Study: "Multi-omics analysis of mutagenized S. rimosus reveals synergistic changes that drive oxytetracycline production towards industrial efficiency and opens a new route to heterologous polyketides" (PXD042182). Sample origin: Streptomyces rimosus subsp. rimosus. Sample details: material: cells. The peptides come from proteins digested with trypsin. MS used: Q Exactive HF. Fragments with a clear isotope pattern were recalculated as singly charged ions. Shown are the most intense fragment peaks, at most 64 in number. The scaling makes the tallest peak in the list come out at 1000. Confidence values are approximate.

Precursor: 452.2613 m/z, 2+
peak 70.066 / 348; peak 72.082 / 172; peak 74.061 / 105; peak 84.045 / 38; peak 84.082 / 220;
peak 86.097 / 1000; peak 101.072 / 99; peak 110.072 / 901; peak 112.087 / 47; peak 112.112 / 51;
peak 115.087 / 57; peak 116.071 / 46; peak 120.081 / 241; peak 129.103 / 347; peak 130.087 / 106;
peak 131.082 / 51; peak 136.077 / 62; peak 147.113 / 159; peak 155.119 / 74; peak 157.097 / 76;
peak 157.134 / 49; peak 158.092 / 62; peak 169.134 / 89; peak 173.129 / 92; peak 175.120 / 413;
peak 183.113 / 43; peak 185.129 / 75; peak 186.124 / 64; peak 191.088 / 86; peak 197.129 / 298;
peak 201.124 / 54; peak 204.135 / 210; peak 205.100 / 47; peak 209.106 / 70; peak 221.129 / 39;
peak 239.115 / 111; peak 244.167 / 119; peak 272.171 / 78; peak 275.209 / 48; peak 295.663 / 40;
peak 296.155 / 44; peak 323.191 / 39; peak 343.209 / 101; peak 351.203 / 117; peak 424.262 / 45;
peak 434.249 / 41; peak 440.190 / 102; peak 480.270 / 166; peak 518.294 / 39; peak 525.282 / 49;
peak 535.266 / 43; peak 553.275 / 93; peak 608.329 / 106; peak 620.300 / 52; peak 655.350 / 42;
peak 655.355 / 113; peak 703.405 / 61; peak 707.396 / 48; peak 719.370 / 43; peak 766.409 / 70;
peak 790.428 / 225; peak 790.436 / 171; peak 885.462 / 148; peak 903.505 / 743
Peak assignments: [(175.120, "y1 +R"), (272.171, "y2 +P"), (434.249, "b4"), (158.092, "y1-NH3"), (70.066, "imm P"), (74.061, "imm T"), (84.082, "imm K-NH3"), (110.072, "imm H"), (112.087, "imm R-NH3")]
Peptide matches:
#1 HPAKTPPR: 50%
#2 LSLTNLDK: 20%